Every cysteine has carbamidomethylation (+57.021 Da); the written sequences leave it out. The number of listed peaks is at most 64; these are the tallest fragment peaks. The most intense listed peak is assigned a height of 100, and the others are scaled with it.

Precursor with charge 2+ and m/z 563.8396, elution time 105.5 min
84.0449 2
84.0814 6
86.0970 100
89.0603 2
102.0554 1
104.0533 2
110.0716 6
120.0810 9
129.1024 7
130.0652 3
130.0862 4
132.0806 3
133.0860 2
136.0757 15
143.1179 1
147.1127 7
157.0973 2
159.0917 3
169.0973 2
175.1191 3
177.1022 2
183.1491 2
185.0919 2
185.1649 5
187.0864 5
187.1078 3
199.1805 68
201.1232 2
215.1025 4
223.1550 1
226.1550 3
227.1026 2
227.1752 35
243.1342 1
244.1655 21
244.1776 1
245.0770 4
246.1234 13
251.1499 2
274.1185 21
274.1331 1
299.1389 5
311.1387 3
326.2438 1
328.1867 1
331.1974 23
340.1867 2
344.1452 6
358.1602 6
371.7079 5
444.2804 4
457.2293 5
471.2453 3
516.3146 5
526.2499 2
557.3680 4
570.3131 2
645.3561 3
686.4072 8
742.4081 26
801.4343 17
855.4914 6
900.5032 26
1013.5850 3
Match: LLVDELISPK - 0.99
Modifications: none | Molecular formula: C52H91N11O16 | Theoretical neutral mass: 1125.6645 Da | Mass error: +0.1 ppm | Intensity explained: 70% | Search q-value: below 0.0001 | Neutral mass: 1125.665 Da
Peak assignments:
147.1127,y1 +K
244.1655,y2 +P
331.1974,y3 +S
444.2804,y4 +I
557.3680,y5 +L
686.4072,y6 +E
801.4343,y7 +D
900.5032,y8 +V
1013.5850,y9 +L
227.1752,b2 +LL
326.2438,b3 +V
570.3131,b5 +DE
129.1024,y1-H2O
130.0862,y1-NH3
226.1550,y2-H2O
199.1805,a2
157.0973,SP-CO internal
185.0919,SP internal
187.1078,VD-CO internal
201.1232,IS internal
215.1025,VD internal
243.1342,EL internal
245.0770,DE internal
328.1867,LVD internal
344.1452,VDE internal
358.1602,DEL internal
457.2293,LVDE internal
471.2453,DELI internal
84.0449,immonium E-H2O
84.0814,immonium K-NH3
86.0970,immonium L/I
102.0554,immonium E
Likely also present: SWLPELVER (2+, m/z 564.81): y1 175.1191, b2 274.1185, y4 516.3146, y5 645.3561, y6 742.4081, y7 855.4914

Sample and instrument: The sample was taken from Dicentrarchus labrax. European seabass juveniles were fed plant-based diets with four dietary methionine levels (0.77%, 1%, 1.36% and 1.66% w/w; 1% is the reference diet) for 85 days in triplicate tanks. Liver proteomes of three fish per tank (nine per diet) were compared by label-free shotgun proteomics to assess the hepatic response to methionine supplementation. Experimental condition: material: liver; time: 85 days of feeding. enzyme=trypsin. Analysis was carried out on Q Exactive.